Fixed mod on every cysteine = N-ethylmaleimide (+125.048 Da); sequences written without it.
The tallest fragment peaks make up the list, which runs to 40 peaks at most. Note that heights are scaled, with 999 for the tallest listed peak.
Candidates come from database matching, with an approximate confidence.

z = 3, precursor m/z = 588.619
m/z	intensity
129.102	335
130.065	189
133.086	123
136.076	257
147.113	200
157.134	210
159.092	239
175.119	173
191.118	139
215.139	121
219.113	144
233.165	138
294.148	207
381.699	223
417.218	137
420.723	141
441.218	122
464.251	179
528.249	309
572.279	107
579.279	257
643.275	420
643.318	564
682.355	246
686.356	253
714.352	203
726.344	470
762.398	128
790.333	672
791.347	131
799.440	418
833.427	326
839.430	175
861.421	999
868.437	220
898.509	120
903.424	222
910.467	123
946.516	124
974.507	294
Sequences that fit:
- SNRDVAFALFDSFM(+15.99)K (0.98)
PTMs: oxidation on M14
Chemical formula: C79H118N20O24S
Calculated mass: 1762.8349 Da
Intensity explained: 57%
Backbone bonds with an ion: 9 of 14
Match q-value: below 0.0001
Species: Drosophila melanogaster
Fragment matches: 129.102 [y1-H2O+] | 147.113 [y1+] | 191.118 [internal-AF-CO] | 219.113 [internal-AF] | 294.148 [y2+] | 441.218 [y3+] | 464.251 [y4-CH4SO+] | 528.249 [y4+] | 572.279 [b5+] | 579.279 [y5-CH4SO+] | 643.275 [y5+] | 643.318 [b6+] | 726.344 [y6-CH4SO+] | 833.427 [a8+] | 839.430 [y7-CH4SO+] | 861.421 [b8+] | 903.424 [y7+] | 910.467 [y8-CH4SO+] | 946.516 [a9+] | 974.507 [b9+]

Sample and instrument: The sample derives from Drosophila melanogaster. Proteolytic enzyme: trypsin. The mass spectrometer used was Q Exactive Plus, with HCD as the fragmentation method.